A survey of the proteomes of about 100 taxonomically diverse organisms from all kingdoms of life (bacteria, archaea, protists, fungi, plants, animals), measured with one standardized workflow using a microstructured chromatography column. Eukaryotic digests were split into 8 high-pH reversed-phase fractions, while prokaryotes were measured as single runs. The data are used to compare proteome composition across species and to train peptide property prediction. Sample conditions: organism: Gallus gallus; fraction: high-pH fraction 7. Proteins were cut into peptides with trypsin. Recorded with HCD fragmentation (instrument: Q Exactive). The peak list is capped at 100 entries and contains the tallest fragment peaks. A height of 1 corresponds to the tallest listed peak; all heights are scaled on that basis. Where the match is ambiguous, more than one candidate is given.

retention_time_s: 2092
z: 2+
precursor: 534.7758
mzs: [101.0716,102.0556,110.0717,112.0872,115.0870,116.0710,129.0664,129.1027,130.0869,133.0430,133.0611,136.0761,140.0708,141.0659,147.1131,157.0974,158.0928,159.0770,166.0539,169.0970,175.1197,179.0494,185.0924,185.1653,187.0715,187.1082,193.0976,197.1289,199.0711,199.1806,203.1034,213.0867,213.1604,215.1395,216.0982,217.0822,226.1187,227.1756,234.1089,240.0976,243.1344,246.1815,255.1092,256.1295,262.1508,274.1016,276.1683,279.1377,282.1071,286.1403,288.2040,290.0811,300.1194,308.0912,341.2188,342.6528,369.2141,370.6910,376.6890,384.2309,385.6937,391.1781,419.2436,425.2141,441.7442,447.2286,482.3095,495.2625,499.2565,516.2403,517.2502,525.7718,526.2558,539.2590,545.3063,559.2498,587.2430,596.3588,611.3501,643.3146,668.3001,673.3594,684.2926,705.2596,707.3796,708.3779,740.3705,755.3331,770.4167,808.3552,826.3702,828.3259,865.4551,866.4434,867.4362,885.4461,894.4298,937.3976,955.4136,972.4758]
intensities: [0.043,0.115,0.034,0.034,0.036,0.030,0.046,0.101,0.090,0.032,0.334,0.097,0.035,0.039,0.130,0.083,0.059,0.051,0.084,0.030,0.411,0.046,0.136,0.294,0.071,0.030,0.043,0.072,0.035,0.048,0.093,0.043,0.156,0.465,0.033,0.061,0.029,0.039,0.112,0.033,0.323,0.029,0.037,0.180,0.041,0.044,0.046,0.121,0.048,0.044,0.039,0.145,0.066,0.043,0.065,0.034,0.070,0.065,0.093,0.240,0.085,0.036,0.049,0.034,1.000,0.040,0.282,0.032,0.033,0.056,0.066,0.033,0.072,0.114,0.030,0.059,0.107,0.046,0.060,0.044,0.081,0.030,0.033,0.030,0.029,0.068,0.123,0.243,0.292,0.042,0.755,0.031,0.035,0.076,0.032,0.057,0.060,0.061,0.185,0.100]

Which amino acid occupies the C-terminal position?
That is arginine (R).

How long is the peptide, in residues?
Residues: 9.

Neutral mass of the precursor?
1067.537 Da, which is the difference m/z − 1.00728 multiplied by 2.

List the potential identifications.
ADDREPPLR
Probability correct: 99%
Also possible: none

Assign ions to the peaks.
- imm. E, 102.0556
- imm. R-17, 112.0872
- y1-17, 158.0928
- a2, 159.0770
- y1, 175.1197
- b2, 187.0715
- a3, 274.1016
- y2, 288.2040
- b6^2, 342.6528
- y6^2, 384.2309
- b7^2, 391.1781
- y7^2, 441.7442
- y4, 482.3095
- y8^2, 499.2565
- precursor-18^2, 525.7718
- a5, 559.2498
- b5, 587.2430
- y5, 611.3501
- b6, 684.2926
- y7-17, 865.4551
- a8, 866.4434
- b8, 894.4298

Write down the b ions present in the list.
b2, b5, b6, b7 and b8.

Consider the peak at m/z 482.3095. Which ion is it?
Assignment for m/z 482.3095: y4, i.e. the last 4 residues (PPLR), charge 1+.

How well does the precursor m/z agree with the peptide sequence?
Error in ppm: +1.0 (calculated m/z 534.7753).